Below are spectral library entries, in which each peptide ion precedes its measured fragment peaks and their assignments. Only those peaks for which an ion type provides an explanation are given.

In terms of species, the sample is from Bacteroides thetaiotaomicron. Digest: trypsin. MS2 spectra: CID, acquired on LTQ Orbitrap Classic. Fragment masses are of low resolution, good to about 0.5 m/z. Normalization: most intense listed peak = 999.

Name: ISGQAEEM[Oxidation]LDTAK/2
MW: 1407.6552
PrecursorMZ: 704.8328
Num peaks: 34
319.34 204 y3
386.23 85 b4
412.26 62 y7++
429.34 48 a5
434.33 227 y4
439.36 47 b5-H2O
457.42 93 b5
512.33 54 y9++
547.35 157 y5
548.53 35 y5 iso1
576.42 48 y10++
586.35 96 b6
604.95 519 y11++
648.58 288 y12++
694.52 288 y6
695.88 604 p-H2O++
805.34 81 y7-H2O
823.39 538 y7
824.55 121 y7 iso1
844.44 40 b8-H2O
862.32 76 b8
934.48 48 y8-H2O
952.47 791 y8
953.59 114 y8 iso1
975.42 128 b9
1023.47 999 y9
1024.54 208 y9 iso1
1072.41 43 b10-H2O
1090.46 232 b10
1173.54 52 b11-H2O
1208.51 166 y11
1209.52 45 y11 iso1
1244.52 58 b12-H2O
1262.58 161 b12
Match confidence: very strong, 99%

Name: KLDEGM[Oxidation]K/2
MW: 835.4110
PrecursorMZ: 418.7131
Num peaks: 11
129.18 415 y1-H2O
147.14 137 y1
276.23 86 y2-H2O
351.24 190 y3
357.27 181 b3
358.37 60 b3 iso1
409.62 999 p-H2O++
480.32 342 y4
595.37 427 y5
708.37 947 y6
709.39 256 y6 iso1
Match confidence: very strong, 99%

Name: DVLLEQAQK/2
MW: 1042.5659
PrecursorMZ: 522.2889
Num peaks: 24
187.16 329 a2
215.08 399 b2
275.23 77 y2
328.20 340 b3
346.26 123 y3
415.32 657 y7++
441.16 408 b4
464.75 21 y8++
474.35 253 y4
513.67 357 p-H2O++
552.45 21 b5-H2O
570.30 174 b5
585.33 27 y5-H2O
586.38 112 y5-NH3
603.39 946 y5
698.27 119 b6
716.46 910 y6
751.44 14 b7-H2O
769.38 214 b7
829.54 999 y7
879.44 44 b8-H2O
880.47 52 b8-NH3
897.41 526 b8
898.42 38 b8 iso1
Match confidence: very strong, 99%

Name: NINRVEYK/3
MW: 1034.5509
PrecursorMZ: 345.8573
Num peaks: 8
200.15 166 a2
228.06 101 b2
310.28 58 y2
314.32 23 a3
340.15 20 p-H2O+++
404.90 999 y6++
439.33 21 y3
461.33 95 y7++
Match confidence: strong, 95%